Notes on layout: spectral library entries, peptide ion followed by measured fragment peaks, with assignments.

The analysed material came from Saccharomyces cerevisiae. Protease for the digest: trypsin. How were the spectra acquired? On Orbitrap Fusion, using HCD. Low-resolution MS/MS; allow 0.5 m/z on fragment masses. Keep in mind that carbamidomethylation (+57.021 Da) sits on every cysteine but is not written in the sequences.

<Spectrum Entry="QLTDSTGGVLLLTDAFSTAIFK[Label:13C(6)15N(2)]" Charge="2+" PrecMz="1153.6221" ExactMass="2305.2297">
<mz_array>120.07 136.06 137.05 155.09 196.16 197.14 214.13 215.12 217.06 225.09 242.16 243.18 286.06 288.15 302.21 325.12 326.13 327.20 343.12 344.10 377.14 387.15 402.21 415.21 416.17 423.15 440.15 441.16 443.26 458.22 486.24 500.22 519.12 527.23 528.24 529.13 545.22 587.29 592.36 593.20 600.23 611.26 612.26 613.29 618.20 628.34 629.28 630.42 633.19 650.20 668.28 669.31 674.32 675.31 695.31 703.32 704.27 707.37 713.19 714.33 725.31 731.31 742.37 743.32 744.19 760.39 761.40 779.30 789.38 807.37 821.45 822.39 823.42 841.40 842.36 843.36 844.37 859.34 860.44 892.44 893.44 939.34 940.27 954.38 955.39 956.44 972.50 973.53 1007.45 1008.48 1067.55 1108.57 1109.58 1110.51 1135.92 1144.84 1145.60 1221.62 1222.58 1448.82</mz_array>
<intensity_array>19 16 19 24 16 34 58 23 23 22 63 18 22 18 69 19 38 20 29 16 15 19 17 31 21 24 50 62 15 29 31 18 17 16 30 18 27 31 18 31 20 34 15 16 18 17 21 16 15 15 34 20 52 18 17 16 18 20 16 16 35 20 20 52 22 15 19 17 15 23 25 16 15 34 42 30 16 36 24 48 19 16 15 18 25 26 24 16 38 27 21 100 61 22 21 77 40 30 17 16</intensity_array>
<ion>"imm. F" "" "y1-H2O" "y1" "" "" "a2" "" "" "b2-NH3" "b2" "" "" "" "y2" "b3-H2O" "b3-NH3" "" "b3" "" "" "" "" "y3" "" "" "b4-H2O" "b4-NH3" "" "b4" "y4" "" "" "b5-H2O" "b5-NH3" "" "b5" "y5" "" "" "" "y11^2" "" "" "a6" "" "b6-NH3" "" "" "" "y12^2" "" "y6" "" "" "b7" "" "" "" "" "" "" "b8-H2O" "b8-NH3" "b8-NH3+i" "b8" "" "" "" "" "y7" "y7+i" "" "b9-H2O" "b9-NH3" "" "" "b9" "b9+i" "y8" "y8+i" "" "" "b10-H2O" "b10-NH3" "" "b10" "b10+i" "y9" "y9+i" "b11-H2O" "y10" "y10+i" "" "" "prec-H2O^2" "" "y11" "y11+i" ""</ion>
</Spectrum>
P(correct): 0.99

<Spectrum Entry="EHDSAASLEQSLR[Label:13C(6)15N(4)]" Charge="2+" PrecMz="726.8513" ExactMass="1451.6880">
<mz_array>136.00 137.05 154.92 166.01 185.14 187.06 210.01 211.08 212.04 221.08 221.95 238.98 249.02 249.99 253.04 267.05 268.06 269.13 281.09 298.14 343.97 344.97 353.12 362.03 363.35 364.08 365.18 366.06 368.21 375.13 382.05 383.09 385.17 412.02 424.11 431.33 433.05 451.12 452.09 469.21 482.15 495.22 500.36 504.17 505.21 506.19 512.19 513.25 522.11 523.16 540.12 541.19 542.26 545.22 547.30 559.26 573.43 577.16 593.21 594.18 611.17 612.20 642.34 643.36 653.48 662.38 663.17 680.17 692.49 694.49 700.66 708.59 709.39 710.25 717.71 718.42 719.43 731.29 755.38 756.42 774.31 811.14 842.41 843.42 844.56 913.47 914.43 915.45 984.57 985.56 986.50 1071.48 1072.48 1073.50 1091.55 1092.56 1093.43 1186.53 1187.52 1188.58</mz_array>
<intensity_array>8 8 7 8 21 6 34 9 10 25 6 6 62 24 9 95 20 6 8 10 6 6 10 25 6 48 17 8 6 6 36 18 12 7 6 6 12 25 13 18 8 11 9 23 8 7 7 21 27 14 12 10 8 6 10 6 8 7 13 8 11 10 20 13 12 35 28 7 6 6 8 9 38 18 19 100 8 7 21 8 6 6 55 30 8 63 45 14 29 20 9 46 39 19 14 6 10 22 20 9</intensity_array>
<ion>"" "" "" "" "y1" "" "" "" "" "" "" "a2" "b2-H2O" "" "" "b2" "" "" "y2-NH3" "y2" "" "" "" "" "" "b3-H2O" "b3-H2O+i" "" "y3-NH3" "" "b3" "" "y3" "" "" "" "" "b4-H2O" "" "b4" "" "y4-H2O" "" "" "" "" "a5" "y4" "b5-H2O" "" "b5" "" "" "" "" "" "" "" "b6-H2O" "" "b6" "" "y5" "" "" "y12^2" "" "b7-H2O" "" "" "" "" "" "" "prec-H2O^2" "" "" "" "y6" "y6+i" "" "" "y7" "y7+i" "" "y8" "y8+i" "" "y9" "y9+i" "" "y10" "y10+i" "" "" "" "" "y11" "y11+i" ""</ion>
</Spectrum>
P(correct): 0.99

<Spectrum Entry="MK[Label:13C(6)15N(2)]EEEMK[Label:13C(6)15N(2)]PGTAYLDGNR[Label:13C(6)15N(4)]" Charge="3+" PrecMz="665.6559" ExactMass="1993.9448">
<mz_array>129.04 136.00 137.08 147.02 169.03 173.11 175.13 185.03 186.07 187.07 193.06 201.09 209.93 210.98 212.01 214.12 216.98 221.06 228.12 244.04 268.14 269.10 274.17 299.13 344.97 356.13 361.99 363.05 363.98 367.15 373.12 375.18 388.10 397.21 398.18 410.41 425.21 445.15 470.18 471.22 477.19 484.82 485.68 488.99 489.96 510.26 526.29 529.07 531.61 535.43 537.43 547.32 550.49 552.35 555.38 556.47 565.58 570.36 577.02 584.37 604.59 609.49 617.10 622.19 623.21 629.08 630.27 633.40 639.32 647.37 648.35 649.31 656.51 657.30 659.36 660.24 672.18 738.45 747.29 786.19 800.23 855.44 864.52 865.47 866.54 893.45 894.50 914.42 932.41 933.35 969.43 970.47 1056.51 1057.45 1063.46 1073.49 1074.53 1102.46 1117.43 1118.49</mz_array>
<intensity_array>18 24 100 13 14 29 34 35 67 13 35 18 60 13 13 24 13 14 17 17 42 14 23 25 15 32 77 15 42 18 30 14 13 19 15 13 13 13 17 17 16 44 30 22 16 20 13 32 29 13 30 13 19 13 28 14 13 18 16 17 16 14 14 40 29 13 13 18 13 15 41 21 53 25 13 17 13 14 15 15 25 26 79 24 24 16 17 14 29 15 38 29 22 13 16 44 19 13 33 29</intensity_array>
<ion>"" "imm. Y" "" "" "" "" "" "y1" "" "" "" "" "" "" "" "" "" "" "" "" "b2" "" "" "y2" "" "y3" "" "" "" "" "" "" "" "b3" "" "" "" "" "" "y4" "" "" "" "y9^2" "" "b8^2" "b4" "" "" "" "y10^2" "" "" "" "" "" "" "" "" "y5" "" "" "" "y16^3" "" "" "" "" "" "" "" "" "" "" "" "" "" "" "y6" "b6" "" "" "y15^2" "" "" "" "" "" "y16^2" "" "" "" "" "" "" "y10" "y10+i" "" "" ""</ion>
</Spectrum>
P(correct): 0.99

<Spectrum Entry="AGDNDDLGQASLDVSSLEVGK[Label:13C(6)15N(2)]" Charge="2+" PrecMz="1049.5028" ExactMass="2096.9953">
<mz_array>120.09 136.05 137.07 155.04 185.08 199.17 201.19 203.97 212.12 230.13 244.15 258.70 311.18 312.15 316.14 341.12 355.25 357.08 358.10 359.14 370.20 375.11 402.15 414.06 415.11 417.10 422.23 438.16 440.17 456.06 460.12 473.10 474.14 498.10 500.16 502.21 516.17 525.25 529.14 542.08 543.12 552.24 553.16 554.12 556.17 569.29 570.15 571.13 572.17 588.21 589.22 613.15 630.26 639.29 640.37 642.34 656.24 657.17 666.24 673.35 674.30 683.16 684.16 685.28 701.24 702.19 704.57 727.37 728.30 740.32 741.23 755.36 758.43 771.52 775.31 813.14 826.45 868.35 869.31 870.50 886.42 887.28 911.39 940.34 941.44 942.41 943.60 957.30 958.38 977.22 1032.14 1040.68 1054.53 1055.50 1140.48 1141.59 1142.58 1212.58 1213.55 1397.69</mz_array>
<intensity_array>15 15 27 19 19 16 17 15 100 18 24 15 77 19 14 22 13 13 32 15 13 13 18 13 14 13 22 20 52 23 12 39 15 16 19 15 18 17 15 14 13 13 55 14 16 14 32 45 15 50 13 13 13 13 52 14 27 19 14 19 22 24 33 13 30 16 13 83 28 15 20 20 13 14 18 16 59 12 30 19 25 19 13 29 64 16 16 20 18 12 13 34 31 14 15 74 41 40 13 21</intensity_array>
<ion>"" "" "y1-H2O" "y1" "" "" "" "" "y2" "" "b3" "" "y3" "" "" "b4-NH3" "" "" "b4" "" "" "" "" "" "" "" "y4-H2O" "" "y4" "b5-NH3" "" "b5" "b5+i" "" "" "" "" "" "" "" "" "" "y5" "y5+i" "" "" "b6-H2O" "b6-NH3" "b6-NH3+i" "b6" "b6+i" "" "" "" "y6" "" "" "" "" "" "" "b7-H2O" "b7-NH3" "b7-NH3+i" "b7" "b7+i" "" "y7" "y7+i" "b8-H2O" "b8-NH3" "" "" "" "" "" "y8" "b9-H2O" "b9-NH3" "b9-NH3+i" "b9" "" "" "b10-NH3" "y9" "y9+i" "" "b10" "" "" "" "prec-H2O^2" "y10" "y10+i" "b12-NH3" "y11" "y11+i" "y12" "y12+i" "y14"</ion>
</Spectrum>
P(correct): 0.99